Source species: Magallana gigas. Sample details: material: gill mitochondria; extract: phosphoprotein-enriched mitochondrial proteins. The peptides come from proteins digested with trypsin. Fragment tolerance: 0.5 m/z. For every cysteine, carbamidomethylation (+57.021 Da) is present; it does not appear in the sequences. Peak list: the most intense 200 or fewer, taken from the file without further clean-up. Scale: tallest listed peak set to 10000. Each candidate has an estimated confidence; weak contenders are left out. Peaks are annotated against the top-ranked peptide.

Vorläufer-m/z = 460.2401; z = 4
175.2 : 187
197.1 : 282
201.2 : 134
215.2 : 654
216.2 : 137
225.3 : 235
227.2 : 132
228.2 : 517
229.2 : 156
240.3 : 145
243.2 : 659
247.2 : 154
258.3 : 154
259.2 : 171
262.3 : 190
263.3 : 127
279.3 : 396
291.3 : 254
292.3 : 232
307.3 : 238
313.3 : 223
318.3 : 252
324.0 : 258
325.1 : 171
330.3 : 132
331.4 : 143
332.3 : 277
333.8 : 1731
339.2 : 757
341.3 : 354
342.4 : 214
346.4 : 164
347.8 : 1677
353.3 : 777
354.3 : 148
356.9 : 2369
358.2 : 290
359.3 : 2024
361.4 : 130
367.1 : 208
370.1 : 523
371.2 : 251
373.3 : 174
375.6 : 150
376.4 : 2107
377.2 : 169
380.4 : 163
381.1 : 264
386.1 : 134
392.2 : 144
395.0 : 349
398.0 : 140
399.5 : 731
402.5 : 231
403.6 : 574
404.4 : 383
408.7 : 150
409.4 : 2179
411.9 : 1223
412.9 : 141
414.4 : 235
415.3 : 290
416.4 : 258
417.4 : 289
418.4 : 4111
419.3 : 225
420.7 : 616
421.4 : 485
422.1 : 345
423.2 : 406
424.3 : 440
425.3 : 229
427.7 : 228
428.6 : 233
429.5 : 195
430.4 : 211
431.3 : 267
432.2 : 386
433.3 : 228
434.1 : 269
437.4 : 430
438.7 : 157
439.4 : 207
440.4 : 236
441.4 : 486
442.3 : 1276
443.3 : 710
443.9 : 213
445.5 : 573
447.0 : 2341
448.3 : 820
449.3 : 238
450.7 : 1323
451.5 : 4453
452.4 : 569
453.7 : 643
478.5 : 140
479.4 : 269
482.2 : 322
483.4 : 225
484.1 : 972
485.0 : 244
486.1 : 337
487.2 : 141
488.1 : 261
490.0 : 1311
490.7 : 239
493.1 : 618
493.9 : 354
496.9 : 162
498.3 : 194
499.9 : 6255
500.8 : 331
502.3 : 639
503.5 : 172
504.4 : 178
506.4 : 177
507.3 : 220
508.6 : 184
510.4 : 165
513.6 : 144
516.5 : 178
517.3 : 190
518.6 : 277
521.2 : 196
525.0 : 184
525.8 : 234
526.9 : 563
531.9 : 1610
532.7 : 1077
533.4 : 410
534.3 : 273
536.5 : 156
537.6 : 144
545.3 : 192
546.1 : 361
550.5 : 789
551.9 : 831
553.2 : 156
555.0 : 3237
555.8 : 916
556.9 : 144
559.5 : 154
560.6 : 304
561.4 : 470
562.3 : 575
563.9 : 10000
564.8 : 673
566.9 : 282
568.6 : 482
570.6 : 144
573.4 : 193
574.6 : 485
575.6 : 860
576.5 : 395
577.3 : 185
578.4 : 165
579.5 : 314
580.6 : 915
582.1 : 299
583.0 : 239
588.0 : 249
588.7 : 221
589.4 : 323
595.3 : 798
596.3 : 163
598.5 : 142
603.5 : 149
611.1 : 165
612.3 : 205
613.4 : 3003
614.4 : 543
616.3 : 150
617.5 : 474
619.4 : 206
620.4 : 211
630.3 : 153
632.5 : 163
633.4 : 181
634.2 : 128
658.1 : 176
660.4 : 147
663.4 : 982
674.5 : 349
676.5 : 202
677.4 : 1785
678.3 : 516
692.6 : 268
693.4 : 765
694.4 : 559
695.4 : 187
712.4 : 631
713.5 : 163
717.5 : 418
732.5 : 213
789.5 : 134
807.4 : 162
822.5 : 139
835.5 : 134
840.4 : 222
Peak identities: {"243.2": "b2", "333.8": "y8^3", "356.9": "b6^2", "376.4": "y9^3", "409.4": "y10^3 or y7-H2O^2", "411.9": "b7-H2O^2", "418.4": "y7^2", "447.0": "y11^3", "490.0": "y12^3", "499.9": "y8^2", "563.9": "y9^2", "613.4": "b5 or y10^2", "712.4": "b6", "713.5": "b6 13C", "840.4": "b7"}
Proposed peptide: ELQELVQYPVEHPEK (confidence 0.98)
Mods: none; Elemental formula: C83H128N20O27; Theoretical neutral mass: 1836.9258 Da; Error: +3.0 ppm; Intensity explained: 34%; Precursor neutral mass: 1836.931 Da; Order not shown by the fragments: E1-L2, L5-V6, P9-K15